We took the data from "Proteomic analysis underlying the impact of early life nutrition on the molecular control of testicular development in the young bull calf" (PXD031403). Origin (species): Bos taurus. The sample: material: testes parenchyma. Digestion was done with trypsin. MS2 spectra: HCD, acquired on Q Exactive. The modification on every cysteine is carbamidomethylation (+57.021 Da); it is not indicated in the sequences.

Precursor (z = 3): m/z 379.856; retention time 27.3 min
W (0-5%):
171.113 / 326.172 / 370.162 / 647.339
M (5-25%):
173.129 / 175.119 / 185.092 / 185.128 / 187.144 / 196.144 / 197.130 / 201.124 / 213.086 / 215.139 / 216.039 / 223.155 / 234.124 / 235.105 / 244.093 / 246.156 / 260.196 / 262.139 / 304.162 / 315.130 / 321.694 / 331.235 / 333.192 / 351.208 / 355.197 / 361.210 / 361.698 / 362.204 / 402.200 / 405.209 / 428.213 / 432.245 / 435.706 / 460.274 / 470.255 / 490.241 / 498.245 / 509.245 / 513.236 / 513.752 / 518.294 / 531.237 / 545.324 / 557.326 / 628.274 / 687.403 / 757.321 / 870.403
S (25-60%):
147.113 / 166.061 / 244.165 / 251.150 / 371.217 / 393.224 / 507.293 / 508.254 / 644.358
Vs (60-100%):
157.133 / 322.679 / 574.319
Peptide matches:
- TKGDEVDFAR: 0.90
PTMs: none
Chemical formula: C48H76N14O18
Calculated monoisotopic mass: 1136.5462 Da
Bond coverage: 6 of 9
Species: Bos taurus
Observed mass: 1136.546 Da
Fragment ions: 175.119 -> y1, 246.156 -> y2, 393.224 -> y3, 508.254 -> y4, 304.162 -> y5++, 402.200 -> b4, 531.237 -> b5, 490.241 -> y4-H2O, 513.236 -> b5-H2O